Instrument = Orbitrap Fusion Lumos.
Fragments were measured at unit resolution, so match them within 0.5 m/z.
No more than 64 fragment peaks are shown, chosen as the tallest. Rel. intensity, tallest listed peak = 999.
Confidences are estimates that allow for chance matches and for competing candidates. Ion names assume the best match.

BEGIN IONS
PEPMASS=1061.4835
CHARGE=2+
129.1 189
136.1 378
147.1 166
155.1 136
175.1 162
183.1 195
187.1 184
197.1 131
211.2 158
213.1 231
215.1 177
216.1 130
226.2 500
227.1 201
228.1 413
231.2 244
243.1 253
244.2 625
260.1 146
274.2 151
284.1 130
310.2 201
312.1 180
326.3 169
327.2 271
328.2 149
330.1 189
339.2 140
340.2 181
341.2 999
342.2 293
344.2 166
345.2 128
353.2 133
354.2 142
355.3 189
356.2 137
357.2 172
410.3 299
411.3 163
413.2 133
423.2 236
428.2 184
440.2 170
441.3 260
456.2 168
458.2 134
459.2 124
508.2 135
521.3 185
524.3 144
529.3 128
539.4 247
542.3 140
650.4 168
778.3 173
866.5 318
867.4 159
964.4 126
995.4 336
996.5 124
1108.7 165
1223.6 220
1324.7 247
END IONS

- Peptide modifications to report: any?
  Yes. Modification entry: phosphorylation on S15.

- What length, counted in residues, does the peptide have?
  18 residues long.

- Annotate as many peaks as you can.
  147.1 [y1 +K] | 244.2 [y2 +P] | 341.2 [y3 +P] | 508.2 [y4 +S[Phospho]] | 964.4 [y8] | 228.1 [b2 +LN] | 357.2 [b3 +E] | 458.2 [b4 +T] | 129.1 [y1-H2O] | 226.2 [y2-H2O] | 410.3 [y4-H3PO4] | 539.4 [y5-H3PO4] | 866.5 [y8-H3PO4] | 995.4 [y9-H3PO4] | 1108.7 [y10-H3PO4] | 1223.6 [y11-H3PO4] | 1324.7 [y12-H3PO4] | 211.2 [b2-NH3] | 339.2 [b3-H2O] | 340.2 [b3-NH3] | 440.2 [b4-H2O] | 441.3 [b4-NH3] | 867.4 [y8-H3PO4 isotope] | 996.5 [y9-H3PO4 isotope]

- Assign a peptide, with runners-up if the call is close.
  LNETELTDLEAQQES[Phospho]PPK - 99%

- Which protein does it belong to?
  Zinc transporter ZIP10 (Slc39a10, Q6P5F6), residues 579 to 596.

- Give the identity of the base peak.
  The peak at m/z 341.2 is the ion y3, which here means the last 3 residues (PPK), charge 1+.

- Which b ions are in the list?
  b2, b3 and b4.

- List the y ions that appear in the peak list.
  y1, y2, y3, y4 and y8.